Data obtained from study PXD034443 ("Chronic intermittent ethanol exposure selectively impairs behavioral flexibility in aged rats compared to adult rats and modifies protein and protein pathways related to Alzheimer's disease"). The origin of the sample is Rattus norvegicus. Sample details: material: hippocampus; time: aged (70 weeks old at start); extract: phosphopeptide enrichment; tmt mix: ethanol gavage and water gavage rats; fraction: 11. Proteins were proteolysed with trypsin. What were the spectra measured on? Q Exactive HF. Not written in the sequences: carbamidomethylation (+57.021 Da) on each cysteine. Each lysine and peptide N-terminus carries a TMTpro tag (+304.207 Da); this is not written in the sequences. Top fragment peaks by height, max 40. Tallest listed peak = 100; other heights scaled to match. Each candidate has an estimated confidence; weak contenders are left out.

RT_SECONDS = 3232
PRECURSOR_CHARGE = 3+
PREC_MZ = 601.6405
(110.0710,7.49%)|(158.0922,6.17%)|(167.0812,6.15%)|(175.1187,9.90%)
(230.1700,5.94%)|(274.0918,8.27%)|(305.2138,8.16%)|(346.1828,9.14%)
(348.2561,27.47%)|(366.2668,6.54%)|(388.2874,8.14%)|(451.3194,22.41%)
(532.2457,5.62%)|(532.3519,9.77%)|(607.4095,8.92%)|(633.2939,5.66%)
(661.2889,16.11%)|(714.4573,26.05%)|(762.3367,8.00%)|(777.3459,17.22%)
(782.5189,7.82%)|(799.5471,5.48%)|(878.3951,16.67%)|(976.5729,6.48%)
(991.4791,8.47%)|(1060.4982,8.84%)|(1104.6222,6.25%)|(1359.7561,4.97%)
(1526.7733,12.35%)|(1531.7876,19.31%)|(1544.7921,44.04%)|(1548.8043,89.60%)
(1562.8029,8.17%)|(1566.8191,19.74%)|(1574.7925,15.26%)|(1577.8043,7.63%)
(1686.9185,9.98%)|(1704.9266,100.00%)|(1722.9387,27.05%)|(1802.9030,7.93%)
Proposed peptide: ARLS[Phospho]ITGSTGENGR
P(correct): 99%
PTMs: phosphorylation on S4; Formula: C64[13C]7H125N22[15N]2O28P; Precursor error: -0.6 ppm; Share of listed intensity explained: 27%; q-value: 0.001; From protein: Isoform 3 of Glutamate receptor 2 (Gria2, P19491-3); Protein positions: 858-871; Protein's organism: Rattus norvegicus; Neutral mass: 1801.900 Da; Order not fixed by the main ion series: A1-R2, L3-S4, G7-S8, G10-E11, N12-G13
Fragment matches:
348.2561  a1
714.4573  b4-H3PO4
777.3459  y8
878.3951  y9
175.1187  y1
532.3519  b2
346.1828  y3
1060.4982  y11-H3PO4
991.4791  y10
305.2138  cleaved tag
1802.9030  p
158.0922  y1-NH3
633.2939  y6
532.2457  y5
1359.7561  b11-H3PO4